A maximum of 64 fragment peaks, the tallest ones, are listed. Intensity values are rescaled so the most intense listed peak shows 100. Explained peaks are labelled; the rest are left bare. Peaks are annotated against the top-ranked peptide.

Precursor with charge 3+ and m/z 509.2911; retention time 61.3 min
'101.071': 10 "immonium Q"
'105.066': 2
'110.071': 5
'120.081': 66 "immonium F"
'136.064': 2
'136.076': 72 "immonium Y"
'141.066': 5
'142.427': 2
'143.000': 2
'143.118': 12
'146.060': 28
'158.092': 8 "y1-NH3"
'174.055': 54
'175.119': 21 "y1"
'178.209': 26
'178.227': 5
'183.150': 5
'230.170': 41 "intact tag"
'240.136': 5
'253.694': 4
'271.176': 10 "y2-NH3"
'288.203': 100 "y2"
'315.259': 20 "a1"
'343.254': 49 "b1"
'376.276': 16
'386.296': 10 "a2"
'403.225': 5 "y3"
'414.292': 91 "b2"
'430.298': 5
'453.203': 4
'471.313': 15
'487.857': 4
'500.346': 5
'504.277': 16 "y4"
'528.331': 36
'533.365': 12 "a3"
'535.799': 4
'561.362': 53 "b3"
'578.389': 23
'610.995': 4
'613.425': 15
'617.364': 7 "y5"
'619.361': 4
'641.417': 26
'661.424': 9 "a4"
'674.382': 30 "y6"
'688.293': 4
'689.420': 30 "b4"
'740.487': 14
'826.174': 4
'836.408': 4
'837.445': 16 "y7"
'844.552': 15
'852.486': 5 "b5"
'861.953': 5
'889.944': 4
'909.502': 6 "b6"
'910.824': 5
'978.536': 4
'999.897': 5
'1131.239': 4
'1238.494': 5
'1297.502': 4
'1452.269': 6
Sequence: (tmt)-IAFQYGITDLR - high, 99%
Calculated mass: 1524.8503 Da; Error: +0.8 ppm; Matched intensity: 63%; Bond coverage: 10 of 10; Order not fixed by the main ion series: none

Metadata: Organism of origin: Mus musculus. The sample: run type: fraction series; material: soleus muscle. Proteolysis: trypsin. Mass spectrometer: LTQ Orbitrap Elite. Fragmentation method: HCD.